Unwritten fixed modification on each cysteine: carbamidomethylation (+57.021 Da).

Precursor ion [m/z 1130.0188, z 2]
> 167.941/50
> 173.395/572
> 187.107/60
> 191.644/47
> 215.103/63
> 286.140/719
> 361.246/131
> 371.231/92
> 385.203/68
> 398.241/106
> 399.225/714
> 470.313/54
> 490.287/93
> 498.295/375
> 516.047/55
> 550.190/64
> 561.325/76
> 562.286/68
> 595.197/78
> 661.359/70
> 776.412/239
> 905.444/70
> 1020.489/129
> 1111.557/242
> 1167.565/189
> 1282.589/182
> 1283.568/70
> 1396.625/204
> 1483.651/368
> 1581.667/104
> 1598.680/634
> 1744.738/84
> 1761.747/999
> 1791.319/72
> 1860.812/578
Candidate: N(+0.98)VAIVYDSNDFDQ(+0.98)SQAETLK
Estimated confidence: fairly high
Also possible: -
Chemical formula: C97H147N23O39
Theoretical neutral mass: 2258.0227 Da
Precursor mass error: +0.2 ppm
Bonds covered: 13 of 19
Source protein: Leucine-specific-binding protein (livK, A0A0D8FQH3)
Position in protein: 187-206
Protein's organism: Ferrimicrobium acidiphilum
Neutral mass: 2258.023 Da
Interpreted peaks: y15 (1761.747); b3 (286.140); b4 (399.225); y14 (1598.680); y16 (1860.812); b5 (498.295); y7 (776.412); y12 (1396.625); y10 (1167.565); y11 (1282.589); y3 (361.246); y9 (1020.489); y14-NH3 (1581.667); y4 (490.287); a4 (371.231); y15-NH3 (1744.738); y5 (561.325); b6 (661.359); b2 (215.103); a2 (187.107)

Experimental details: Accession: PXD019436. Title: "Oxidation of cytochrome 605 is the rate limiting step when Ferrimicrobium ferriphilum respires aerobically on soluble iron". Taxon: Ferrimicrobium acidiphilum DSM 19497. Conditions of this sample: run type: fraction series; strain: DSM 19497; material: cells; fraction: basic reverse phase fraction 04. The digestion used trypsin. Instrument used: Orbitrap Fusion. Fragmentation used: HCD.